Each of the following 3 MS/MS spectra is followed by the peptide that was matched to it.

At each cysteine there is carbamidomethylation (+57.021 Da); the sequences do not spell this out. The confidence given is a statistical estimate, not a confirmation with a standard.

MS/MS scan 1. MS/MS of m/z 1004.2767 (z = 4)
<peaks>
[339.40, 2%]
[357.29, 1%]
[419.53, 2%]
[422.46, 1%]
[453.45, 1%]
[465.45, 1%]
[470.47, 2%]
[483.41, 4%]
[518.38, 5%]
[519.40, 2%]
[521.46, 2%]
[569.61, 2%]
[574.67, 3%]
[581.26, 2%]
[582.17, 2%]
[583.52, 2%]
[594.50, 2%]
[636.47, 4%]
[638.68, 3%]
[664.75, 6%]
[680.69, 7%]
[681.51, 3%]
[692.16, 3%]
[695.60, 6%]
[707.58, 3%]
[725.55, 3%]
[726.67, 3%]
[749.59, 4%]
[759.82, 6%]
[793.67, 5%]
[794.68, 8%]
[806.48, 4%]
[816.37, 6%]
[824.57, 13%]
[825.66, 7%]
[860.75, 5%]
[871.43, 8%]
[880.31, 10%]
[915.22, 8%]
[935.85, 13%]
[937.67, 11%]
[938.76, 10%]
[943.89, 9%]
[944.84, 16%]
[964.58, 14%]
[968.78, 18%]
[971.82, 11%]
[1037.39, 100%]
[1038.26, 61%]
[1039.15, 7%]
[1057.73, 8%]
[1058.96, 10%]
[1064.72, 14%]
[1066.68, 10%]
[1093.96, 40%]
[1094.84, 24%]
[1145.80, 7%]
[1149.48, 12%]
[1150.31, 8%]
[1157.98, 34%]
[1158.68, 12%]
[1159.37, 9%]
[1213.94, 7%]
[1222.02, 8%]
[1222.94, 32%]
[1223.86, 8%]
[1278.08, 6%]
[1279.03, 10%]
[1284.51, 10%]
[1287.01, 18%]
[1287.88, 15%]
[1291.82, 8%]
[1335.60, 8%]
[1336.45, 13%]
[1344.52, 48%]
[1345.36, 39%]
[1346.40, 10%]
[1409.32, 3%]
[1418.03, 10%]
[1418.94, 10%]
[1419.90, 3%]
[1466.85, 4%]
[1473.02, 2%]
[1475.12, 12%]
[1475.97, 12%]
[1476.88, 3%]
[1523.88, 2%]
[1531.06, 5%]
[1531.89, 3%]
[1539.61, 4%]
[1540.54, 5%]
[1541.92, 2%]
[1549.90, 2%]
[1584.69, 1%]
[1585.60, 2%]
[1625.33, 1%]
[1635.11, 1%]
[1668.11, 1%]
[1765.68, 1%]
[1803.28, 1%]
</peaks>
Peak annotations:
521.46 → y4
636.47 → y5
749.59 → y6
880.31 → y15++
943.89 → y16++
1037.39 → y17++
1093.96 → y18++
1157.98 → y19++
1222.02 → y20++
1287.01 → y21++
1344.52 → y22++
1418.03 → y23++
1475.12 → y24++
483.41 → b5
725.55 → b7
824.57 → b8
937.67 → b9
1066.68 → b10
915.22 → b16++
971.82 → b17++
1064.72 → b18++
806.48 → b8-H2O
825.66 → b8 M+1
Assignment: GSPLKELVIENFDEEQIWQQLELQNNAVLDVFKK (0.99)
Modified residues: none
Chemical formula: C182H285N45O57
Error: -0.2 ppm
Protein: U3 small nucleolar ribonucleoprotein protein MPP10 (MPHOSPH10, A0A8V0ZUM7)
Precursor neutral mass: 4013.078 Da

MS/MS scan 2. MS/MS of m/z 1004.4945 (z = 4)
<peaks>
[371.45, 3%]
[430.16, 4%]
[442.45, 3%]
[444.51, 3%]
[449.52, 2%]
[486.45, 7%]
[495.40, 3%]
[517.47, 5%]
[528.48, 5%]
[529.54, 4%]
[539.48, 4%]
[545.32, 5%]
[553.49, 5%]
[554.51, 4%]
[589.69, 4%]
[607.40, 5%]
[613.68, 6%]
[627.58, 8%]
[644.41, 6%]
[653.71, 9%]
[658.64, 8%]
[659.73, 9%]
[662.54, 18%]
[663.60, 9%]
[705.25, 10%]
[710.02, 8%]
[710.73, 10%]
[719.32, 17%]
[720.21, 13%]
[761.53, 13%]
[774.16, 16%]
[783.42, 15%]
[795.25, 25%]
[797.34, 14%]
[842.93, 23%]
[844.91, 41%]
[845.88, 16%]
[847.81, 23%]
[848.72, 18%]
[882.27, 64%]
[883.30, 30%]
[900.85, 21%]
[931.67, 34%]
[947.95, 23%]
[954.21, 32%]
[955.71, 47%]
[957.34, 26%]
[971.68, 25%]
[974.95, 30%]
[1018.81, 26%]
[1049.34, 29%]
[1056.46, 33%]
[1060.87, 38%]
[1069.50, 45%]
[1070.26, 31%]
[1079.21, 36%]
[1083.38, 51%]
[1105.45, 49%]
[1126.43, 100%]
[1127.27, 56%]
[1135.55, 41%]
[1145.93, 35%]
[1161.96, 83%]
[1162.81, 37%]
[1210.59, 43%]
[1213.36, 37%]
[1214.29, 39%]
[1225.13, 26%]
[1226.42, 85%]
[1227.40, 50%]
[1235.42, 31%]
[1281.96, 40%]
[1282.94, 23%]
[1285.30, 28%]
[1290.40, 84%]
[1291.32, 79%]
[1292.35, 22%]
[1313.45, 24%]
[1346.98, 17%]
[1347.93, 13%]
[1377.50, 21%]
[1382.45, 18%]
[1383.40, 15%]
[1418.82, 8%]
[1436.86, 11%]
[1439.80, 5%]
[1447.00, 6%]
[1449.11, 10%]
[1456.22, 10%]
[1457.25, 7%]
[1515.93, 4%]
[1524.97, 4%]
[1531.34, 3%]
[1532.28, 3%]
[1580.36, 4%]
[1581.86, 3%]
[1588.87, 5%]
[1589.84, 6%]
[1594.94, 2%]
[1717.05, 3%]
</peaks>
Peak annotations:
539.48 → y5
1418.82 → y12
1588.87 → y14
1126.43 → y20++
1161.96 → y21++
1226.42 → y22++
1346.98 → y24++
1382.45 → y25++
486.45 → b4
761.53 → b6
1105.45 → b10
553.49 → b10++
662.54 → b12++
1436.86 → b13
719.32 → b13++
847.81 → b15++
1214.29 → b22++
710.02 → y12++ or b13-H2O++
1290.40 → y23++ or b35+++
1589.84 → y14 M+1
Assignment: TDLRFQSSAVM[Oxidation]ALQEASEAYLVGLFEDTNLCAIHAK (0.90)
Modified residues: oxidation on M11
Chemical formula: C175H276N46O58S2
Error: -0.4 ppm
Protein: Histone H3.2 (H3-I, P84229)
Precursor neutral mass: 4013.949 Da

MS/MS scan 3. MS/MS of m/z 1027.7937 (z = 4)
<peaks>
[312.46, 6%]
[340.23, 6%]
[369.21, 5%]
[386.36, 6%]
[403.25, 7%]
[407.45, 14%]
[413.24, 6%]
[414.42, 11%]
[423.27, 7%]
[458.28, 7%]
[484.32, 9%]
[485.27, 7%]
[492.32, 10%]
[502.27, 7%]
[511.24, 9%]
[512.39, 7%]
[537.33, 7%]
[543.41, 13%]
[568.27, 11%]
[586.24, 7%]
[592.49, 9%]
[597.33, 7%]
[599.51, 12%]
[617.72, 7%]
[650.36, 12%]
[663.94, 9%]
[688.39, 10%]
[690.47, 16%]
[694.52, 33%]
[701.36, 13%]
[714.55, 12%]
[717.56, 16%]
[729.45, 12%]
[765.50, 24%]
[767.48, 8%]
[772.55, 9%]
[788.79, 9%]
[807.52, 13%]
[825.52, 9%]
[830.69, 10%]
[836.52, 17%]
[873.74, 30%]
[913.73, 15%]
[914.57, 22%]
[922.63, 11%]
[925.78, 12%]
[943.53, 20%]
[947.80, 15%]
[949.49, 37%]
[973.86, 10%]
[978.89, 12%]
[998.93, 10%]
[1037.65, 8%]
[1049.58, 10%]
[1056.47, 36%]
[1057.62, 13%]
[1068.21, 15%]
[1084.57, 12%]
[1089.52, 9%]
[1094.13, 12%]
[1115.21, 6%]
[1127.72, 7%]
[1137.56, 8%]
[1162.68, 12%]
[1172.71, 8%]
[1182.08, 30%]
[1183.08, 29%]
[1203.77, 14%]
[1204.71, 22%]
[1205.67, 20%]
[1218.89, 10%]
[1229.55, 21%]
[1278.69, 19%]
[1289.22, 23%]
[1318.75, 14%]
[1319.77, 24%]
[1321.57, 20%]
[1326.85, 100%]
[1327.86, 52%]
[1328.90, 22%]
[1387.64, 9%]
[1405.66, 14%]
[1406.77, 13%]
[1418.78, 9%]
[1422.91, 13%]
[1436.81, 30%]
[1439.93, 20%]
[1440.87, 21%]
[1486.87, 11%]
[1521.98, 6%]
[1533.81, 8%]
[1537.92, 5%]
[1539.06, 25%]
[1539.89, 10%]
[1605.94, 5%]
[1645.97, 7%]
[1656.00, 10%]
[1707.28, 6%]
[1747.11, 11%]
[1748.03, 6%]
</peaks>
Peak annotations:
717.56 → y6
913.73 → y8
1326.85 → y12
663.94 → y12++
1439.93 → y13
1539.06 → y14
788.79 → y22+++
701.36 → b6
943.53 → b8
1203.77 → b10
1318.75 → b11
1405.66 → b12
1533.81 → b13
767.48 → b13++
873.74 → b15++
978.89 → b17++
1229.55 → b22++
998.93 → b27+++
1422.91 → y13-NH3
1521.98 → y14-NH3
1068.21 → y20-H2O++
597.33 → b5-NH3
694.52 → b12-H2O++
586.24 → a5
1327.86 → y12 M+1
1406.77 → b12 M+1
1539.89 → y14 M+1
Assignment: TQSCHSELLFDSKIVPLPSSETLVLPNSDPVKVTELK (0.99)
Modified residues: only the fixed ones
Chemical formula: C182H299N45O60S
Error: +0.2 ppm
Protein: Condensin complex subunit 2 (NCAPH, A0A8V0ZAJ5)
Precursor neutral mass: 4107.146 Da

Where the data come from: The sample comes from Gallus gallus. The study uses SILAC-based quantitative proteomics to characterise the protein composition of the mitotic chromosome scaffold in chicken cells. Heavy-labelled (Arg10/Lys8) and light samples are mixed and measured together, so each run holds several conditions. SILAC labelling (Arg10, Lys8), chromosome scaffold isolation; LC-MS/MS on LTQ Orbitrap Velos with CID and ion trap MS2. Protein digestion was performed with trypsin. Analysis was carried out on LTQ Orbitrap Velos. MS2 resolution: low (0.5 m/z tolerance).